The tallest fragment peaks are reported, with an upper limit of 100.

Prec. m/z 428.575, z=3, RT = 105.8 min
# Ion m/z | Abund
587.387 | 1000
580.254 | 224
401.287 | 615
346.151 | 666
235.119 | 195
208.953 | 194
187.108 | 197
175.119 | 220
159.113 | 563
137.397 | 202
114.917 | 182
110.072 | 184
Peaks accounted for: 175.119 y1, 401.287 y3, 587.387 y5, 235.119 b2, 346.151 b3-H2O, 580.254 b5-H2O, 159.113 int VS-CO, 187.108 int VS, 110.072 H immonium
First choice: HPEYAVSVLLR
Confidence in the match: strong, 85%
Alternatives: -
Modifications: none | Matched intensity: 87% | Residues whose order the peaks leave open: H1-P2, E3-V6, S7-V8

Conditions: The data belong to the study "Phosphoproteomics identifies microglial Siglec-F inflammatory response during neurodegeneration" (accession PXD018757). The sample is from Mus musculus. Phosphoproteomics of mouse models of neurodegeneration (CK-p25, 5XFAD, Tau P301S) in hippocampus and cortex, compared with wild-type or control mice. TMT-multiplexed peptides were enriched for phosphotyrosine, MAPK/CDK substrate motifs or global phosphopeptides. Conditions of this sample: method: TMT labelled, phosphopeptide enrichment, LC-MS/MS. The peptides result from digestion with trypsin. Fragmentation mode: HCD.